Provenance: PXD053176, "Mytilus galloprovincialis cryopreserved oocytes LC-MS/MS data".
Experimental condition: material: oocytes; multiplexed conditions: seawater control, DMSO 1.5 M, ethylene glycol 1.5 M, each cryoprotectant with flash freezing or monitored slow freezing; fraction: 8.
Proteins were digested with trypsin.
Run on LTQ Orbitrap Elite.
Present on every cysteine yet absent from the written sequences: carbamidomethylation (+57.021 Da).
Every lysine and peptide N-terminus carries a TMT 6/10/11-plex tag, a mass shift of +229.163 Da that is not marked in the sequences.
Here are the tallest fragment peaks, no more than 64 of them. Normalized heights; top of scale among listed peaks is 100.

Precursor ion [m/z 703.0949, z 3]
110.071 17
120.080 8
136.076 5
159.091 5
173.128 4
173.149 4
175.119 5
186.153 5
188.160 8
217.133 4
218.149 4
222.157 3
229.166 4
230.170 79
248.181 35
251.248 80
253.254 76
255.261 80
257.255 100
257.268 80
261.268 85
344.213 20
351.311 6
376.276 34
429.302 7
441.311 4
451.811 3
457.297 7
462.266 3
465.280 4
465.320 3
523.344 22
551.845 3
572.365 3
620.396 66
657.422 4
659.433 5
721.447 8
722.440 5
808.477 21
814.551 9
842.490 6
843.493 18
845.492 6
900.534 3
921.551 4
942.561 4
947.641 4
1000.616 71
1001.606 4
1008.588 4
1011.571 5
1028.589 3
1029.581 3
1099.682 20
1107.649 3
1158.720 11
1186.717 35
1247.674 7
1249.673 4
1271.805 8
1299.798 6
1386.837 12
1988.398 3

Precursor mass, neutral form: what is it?
First m/z − 1.00728, then × 3: 2106.263 Da.

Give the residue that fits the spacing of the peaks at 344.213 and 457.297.
Observed 113.084, residue mass 113.084, matched to leucine or isoleucine (L/I).

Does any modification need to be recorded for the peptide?
Negative.

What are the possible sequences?
NLKADVSISTPFK
Reliability: 99%

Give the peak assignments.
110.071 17 unassigned
120.080 8 immonium F
136.076 5 unassigned
159.091 5 unassigned
173.128 4 unassigned
173.149 4 unassigned
175.119 5 unassigned
186.153 5 unassigned
188.160 8 unassigned
217.133 4 unassigned
218.149 4 unassigned
222.157 3 unassigned
229.166 4 unassigned
230.170 79 intact tag
248.181 35 unassigned
251.248 80 unassigned
253.254 76 unassigned
255.261 80 unassigned
257.255 100 unassigned
257.268 80 unassigned
261.268 85 unassigned
344.213 20 b1
351.311 6 unassigned
376.276 34 y1
429.302 7 a2
441.311 4 unassigned
451.811 3 unassigned
457.297 7 b2
462.266 3 unassigned
465.280 4 unassigned
465.320 3 unassigned
523.344 22 y2
551.845 3 unassigned
572.365 3 unassigned
620.396 66 y3
657.422 4 unassigned
659.433 5 unassigned
721.447 8 y4
722.440 5 unassigned
808.477 21 y5
814.551 9 b3
842.490 6 unassigned
843.493 18 unassigned
845.492 6 unassigned
900.534 3 unassigned
921.551 4 y6
942.561 4 unassigned
947.641 4 unassigned
1000.616 71 b5
1001.606 4 unassigned
1008.588 4 y7
1011.571 5 unassigned
1028.589 3 unassigned
1029.581 3 unassigned
1099.682 20 b6
1107.649 3 y8
1158.720 11 a7
1186.717 35 b7
1247.674 7 unassigned
1249.673 4 unassigned
1271.805 8 a8
1299.798 6 b8
1386.837 12 b9
1988.398 3 unassigned

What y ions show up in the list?
y1, y2, y3, y4, y5, y6, y7 and y8.

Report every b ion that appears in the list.
b1, b2, b3, b5, b6, b7, b8 and b9.

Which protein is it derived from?
Vitellinogen open beta-sheet domain-containing protein (MGAL_10B011716, A0A8B6HL13), residues 1534 to 1546 (shared; other genes: 1).

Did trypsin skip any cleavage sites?
1 missed, following K3.